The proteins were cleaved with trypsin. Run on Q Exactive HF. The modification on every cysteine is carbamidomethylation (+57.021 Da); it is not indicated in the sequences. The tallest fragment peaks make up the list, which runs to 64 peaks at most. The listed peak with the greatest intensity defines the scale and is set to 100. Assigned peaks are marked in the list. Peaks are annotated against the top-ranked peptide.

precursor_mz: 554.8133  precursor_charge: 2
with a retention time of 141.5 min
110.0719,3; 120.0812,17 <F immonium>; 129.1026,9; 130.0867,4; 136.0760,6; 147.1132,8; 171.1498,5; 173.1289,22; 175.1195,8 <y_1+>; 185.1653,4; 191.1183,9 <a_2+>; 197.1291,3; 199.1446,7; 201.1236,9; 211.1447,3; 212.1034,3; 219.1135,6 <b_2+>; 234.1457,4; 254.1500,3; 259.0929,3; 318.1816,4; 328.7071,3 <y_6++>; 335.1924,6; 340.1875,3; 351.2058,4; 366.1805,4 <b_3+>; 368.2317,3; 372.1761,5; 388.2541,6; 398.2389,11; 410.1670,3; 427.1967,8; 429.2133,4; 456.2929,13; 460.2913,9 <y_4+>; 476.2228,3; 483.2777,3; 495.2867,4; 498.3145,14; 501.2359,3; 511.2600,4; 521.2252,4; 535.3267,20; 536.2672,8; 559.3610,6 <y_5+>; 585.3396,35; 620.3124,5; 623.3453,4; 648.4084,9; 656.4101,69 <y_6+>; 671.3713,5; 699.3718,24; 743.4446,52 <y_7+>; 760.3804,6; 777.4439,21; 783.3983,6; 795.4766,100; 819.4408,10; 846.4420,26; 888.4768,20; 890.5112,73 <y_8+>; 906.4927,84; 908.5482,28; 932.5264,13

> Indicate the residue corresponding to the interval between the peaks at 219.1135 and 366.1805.
Here the gap is 147.0670, a match for phenylalanine (F) with its residue mass of 147.0684.

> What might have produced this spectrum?
  AFFSPVLTAR | 99%

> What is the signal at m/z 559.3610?
The ion observed at m/z 559.3610 is y_5+. It represents the last 5 residues (VLTAR), charge 1+.

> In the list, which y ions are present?
y1, y4, y5, y6, y7 and y8.